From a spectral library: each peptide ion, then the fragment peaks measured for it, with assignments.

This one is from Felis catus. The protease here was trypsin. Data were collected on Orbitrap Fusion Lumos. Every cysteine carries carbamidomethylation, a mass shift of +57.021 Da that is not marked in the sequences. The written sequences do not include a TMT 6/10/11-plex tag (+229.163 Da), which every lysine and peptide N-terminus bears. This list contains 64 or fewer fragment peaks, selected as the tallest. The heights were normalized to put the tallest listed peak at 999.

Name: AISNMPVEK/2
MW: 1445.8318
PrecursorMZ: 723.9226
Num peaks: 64
173.149 41
175.156 31
176.159 39
178.237 51
186.152 34
188.159 56
230.169 743 whole tag
248.180 75
273.212 210 a1
301.206 586 b1
317.201 33
376.275 472 y1
386.295 146 a2
414.290 337 b2
446.244 45
465.746 32
473.327 34 a3
501.322 180 b3
505.317 234 y2
516.204 43
517.279 44 y7++
523.342 68
544.312 32
587.370 102 a4
587.779 151
588.319 31
597.352 69 b4-H2O
604.386 54 y3
609.300 98
615.364 602 b4
644.787 61
645.292 576
659.354 37
670.408 74
691.885 98
700.920 30
701.437 999 y4
714.914 119 prec-H2O++
715.408 230 prec-NH3++
718.409 228 a5
746.404 547 b5
774.380 69
784.452 42
832.476 223 y5
843.458 31 b6
880.501 30
881.504 342
914.530 55 a7
942.522 92 b7
946.518 158 y6
1002.513 29
1006.479 30
1006.981 46
1033.550 383 y7
1071.565 131 b8
1089.576 62
1132.447 75
1146.632 181 y8
1217.667 138
1271.689 47
1272.685 64
1288.703 234
1289.707 348
1290.705 356
Estimated probability: 99%

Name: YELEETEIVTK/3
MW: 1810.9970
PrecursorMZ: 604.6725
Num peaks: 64
102.054 203 imm E
110.071 61
136.075 98 imm Y
158.091 27
167.081 27
175.118 49
185.164 37
195.076 50
201.122 35 VT internal
213.086 110 ET-H2O internal
215.138 49
230.169 222 whole tag
231.097 53 ET internal
241.081 57
290.194 50
324.118 41
342.128 42
343.253 51
345.223 101
375.271 42
376.274 406 y1
383.727 52
393.233 36 b1
433.294 29
442.322 53
451.276 28 y6-H2O++
473.328 51
474.239 40
476.317 45
477.283 47
477.322 999 y2
488.743 119
489.357 45
522.274 154 b2
539.268 38
553.265 66
575.389 49
576.390 616 y3
602.345 35
607.363 36 a3
623.381 34
634.372 100
635.358 380 b3
689.474 222 y4
699.903 35
736.404 41 a4
747.457 65
764.400 560 b4
773.424 32
810.829 27
818.517 56 y5
863.467 107
865.447 97 a5
893.442 347 b5
902.468 37
974.460 37
976.479 251 b6-H2O
993.503 34
994.490 191 b6
1050.559 33
1095.535 114 a7
1105.521 139 b7-H2O
1123.531 583 b7
1236.615 97 b8
Estimated probability: 99%

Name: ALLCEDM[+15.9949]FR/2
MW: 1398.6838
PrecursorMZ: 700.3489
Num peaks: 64
106.551 20
110.071 35
112.950 19
115.915 18
118.003 26
118.120 21
120.080 57 imm F
120.360 19
121.976 22
122.102 18
132.102 22
134.371 24
136.075 55
137.493 21
144.792 21
162.056 23
175.118 113 y1
176.159 26
177.798 27
178.239 58
204.960 27
226.118 28
226.762 25
230.169 238 whole tag
272.066 29
273.211 48 a1
283.582 30
301.206 104 b1
341.326 35
343.251 53
358.633 30
365.907 29
376.273 171
378.716 30
384.767 29
391.234 32
395.114 28
405.222 77 y3-CH4SO
407.771 32
414.290 62 b2
458.277 41
475.341 65
497.600 28
527.371 58 b3
572.322 50
589.348 47
591.619 33
603.400 43
641.953 31
668.346 999 prec-CH4SO++
672.383 111
687.401 40 b4
742.422 64
816.439 44 b5
855.503 59
922.393 35
931.468 169 b6
968.593 46
1099.597 33
1178.562 143
1180.575 49
1181.564 44
1242.681 65
1245.678 82
Estimated probability: 99%

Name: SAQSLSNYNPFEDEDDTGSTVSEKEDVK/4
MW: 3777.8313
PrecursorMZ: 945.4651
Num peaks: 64
110.071 347
136.075 218 imm Y
217.133 345
226.118 307
230.170 372 whole tag
245.128 160
297.155 270
376.275 432 y1
425.213 192
428.747 210
429.248 210
442.745 739
475.344 286 y2
499.287 173
499.787 356
516.297 193 b3
523.344 338
534.805 283
535.306 528
540.779 246
554.256 162
585.319 157 b4-H2O
603.329 308 b4
618.380 198
646.878 185 y7++
647.862 175
648.364 224
652.385 533
683.380 163
716.412 387 b5
747.421 733
747.911 299
767.411 356
803.443 199 b6
811.930 275
818.959 410 y11++
854.443 281
855.448 425
869.481 541 y12++
884.480 448
885.484 589
913.494 169
917.486 553 b7
926.488 222
926.993 425 y13++
966.484 202
982.501 165
983.502 210
984.509 492 y14++
997.565 345
998.567 504
1049.033 175 y15++
1068.601 632
1069.604 999
1080.545 301 b8
1097.530 304 y16-H2O++
1098.531 458
1106.546 315 y16++
1162.060 146 y17-H2O++
1171.065 174 y17++
1194.593 488 b9
1211.615 204
1293.124 299 y19++
1340.662 169
Estimated probability: 99%

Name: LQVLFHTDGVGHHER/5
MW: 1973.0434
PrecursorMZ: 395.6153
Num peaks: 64
101.070 49 imm Q
110.071 999 imm H
120.080 337 imm F
136.075 64
148.188 66
148.196 65
148.204 63
148.213 100
148.221 190
148.230 220
148.248 238
148.257 177
148.265 65
148.281 48
148.289 53
150.886 51
153.946 42
158.132 87
159.475 49
175.118 256 y1
183.112 155
185.164 102
221.113 122 y3++
230.169 559 whole tag
233.164 55
239.113 66 HT internal
247.196 73
257.140 97 FH-CO internal
263.183 75
285.134 176 FH internal
290.144 64
304.160 117 y2
315.258 265 a1
318.655 71
339.232 100
343.253 544 b1
360.280 393
370.170 70
376.175 117
376.275 242
432.201 63
433.297 72
441.220 252 y3
443.318 63 a2
453.711 106 y8++
454.285 70 b2-NH3
471.312 424 b2
504.234 130 y9++
517.430 63
525.357 150
530.316 93
564.258 83 y10-NH3++
564.748 72
578.278 79 y4
635.301 197 y5
643.391 75
693.308 126
751.776 79
791.391 189 y7
840.095 65
906.413 75 y8
951.432 66
1007.471 70 y9
1273.022 67
Estimated probability: 99%